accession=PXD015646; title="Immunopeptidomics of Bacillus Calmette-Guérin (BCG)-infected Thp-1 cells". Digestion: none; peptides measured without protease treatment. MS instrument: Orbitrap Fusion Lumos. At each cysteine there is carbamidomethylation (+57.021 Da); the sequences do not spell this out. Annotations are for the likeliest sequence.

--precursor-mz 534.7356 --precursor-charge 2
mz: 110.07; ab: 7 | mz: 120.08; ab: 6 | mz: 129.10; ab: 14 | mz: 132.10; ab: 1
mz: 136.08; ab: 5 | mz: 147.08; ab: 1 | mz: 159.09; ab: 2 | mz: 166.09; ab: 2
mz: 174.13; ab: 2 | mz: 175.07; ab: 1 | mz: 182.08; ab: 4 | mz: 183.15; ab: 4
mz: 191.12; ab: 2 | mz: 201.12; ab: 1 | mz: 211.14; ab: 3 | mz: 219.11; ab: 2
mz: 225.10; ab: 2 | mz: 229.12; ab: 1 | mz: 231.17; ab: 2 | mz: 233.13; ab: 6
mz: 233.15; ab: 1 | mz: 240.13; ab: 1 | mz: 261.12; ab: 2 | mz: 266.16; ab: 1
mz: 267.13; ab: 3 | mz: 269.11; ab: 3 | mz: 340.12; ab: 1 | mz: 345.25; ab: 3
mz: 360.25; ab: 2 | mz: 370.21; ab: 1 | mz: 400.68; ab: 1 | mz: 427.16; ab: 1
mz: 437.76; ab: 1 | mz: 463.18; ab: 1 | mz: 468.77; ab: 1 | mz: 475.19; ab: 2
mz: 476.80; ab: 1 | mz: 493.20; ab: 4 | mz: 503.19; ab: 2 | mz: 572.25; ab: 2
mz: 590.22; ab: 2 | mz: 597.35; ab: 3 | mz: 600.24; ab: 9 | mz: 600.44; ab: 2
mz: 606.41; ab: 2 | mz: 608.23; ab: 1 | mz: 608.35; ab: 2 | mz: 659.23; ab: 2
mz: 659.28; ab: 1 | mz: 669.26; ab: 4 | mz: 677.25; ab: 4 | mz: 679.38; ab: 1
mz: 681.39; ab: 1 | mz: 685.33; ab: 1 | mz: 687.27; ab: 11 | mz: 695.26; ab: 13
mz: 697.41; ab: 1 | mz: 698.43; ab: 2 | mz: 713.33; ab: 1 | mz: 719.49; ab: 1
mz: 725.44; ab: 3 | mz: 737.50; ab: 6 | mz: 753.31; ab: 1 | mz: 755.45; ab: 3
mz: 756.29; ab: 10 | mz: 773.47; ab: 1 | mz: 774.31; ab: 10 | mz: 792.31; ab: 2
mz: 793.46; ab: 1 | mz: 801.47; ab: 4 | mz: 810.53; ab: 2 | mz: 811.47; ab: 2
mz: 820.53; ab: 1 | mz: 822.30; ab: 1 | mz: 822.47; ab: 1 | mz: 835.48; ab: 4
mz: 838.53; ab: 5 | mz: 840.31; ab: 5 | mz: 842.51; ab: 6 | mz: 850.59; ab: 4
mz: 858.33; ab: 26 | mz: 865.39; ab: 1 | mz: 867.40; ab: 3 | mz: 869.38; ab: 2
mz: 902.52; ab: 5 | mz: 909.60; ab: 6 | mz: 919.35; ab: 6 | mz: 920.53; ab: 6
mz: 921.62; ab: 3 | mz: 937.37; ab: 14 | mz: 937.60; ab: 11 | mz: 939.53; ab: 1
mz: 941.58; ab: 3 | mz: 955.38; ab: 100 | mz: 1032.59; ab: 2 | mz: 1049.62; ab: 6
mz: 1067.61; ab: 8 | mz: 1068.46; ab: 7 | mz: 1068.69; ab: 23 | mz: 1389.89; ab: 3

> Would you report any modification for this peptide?
No modification to report.

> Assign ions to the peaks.
y1 +Y	182.08
y2 +S	269.11
y4 +HS	493.20
y5 +D	608.23
y6 +S	695.26
y7 +Y	858.33
y8 +P	955.38
b2 +IP	211.14
b6	713.33
b7++ +S	400.68
y4-H2O	475.19
y5-H2O	590.22
y6-H2O	677.25
y7-H2O	840.31
y8-H2O	937.37
b8-H2O	869.38
a2	183.15
a6	685.33
precursor	1068.46
internal SS-CO	147.08
internal SS	175.07
internal HS	225.10
internal PY-CO	233.13
internal PY	261.12
internal SDH	340.12
internal SDHS	427.16
internal PYSD	463.18
internal YSDH	503.19
internal PYSDH	600.24
internal PYSDHS	687.27
imm. H	110.07
imm. Y	136.08

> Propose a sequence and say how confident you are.
1. IPYSDHSSY (confident)

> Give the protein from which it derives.
5' exonuclease Apollo (DCLRE1B, Q9H816, Homo sapiens), residues 271 to 279.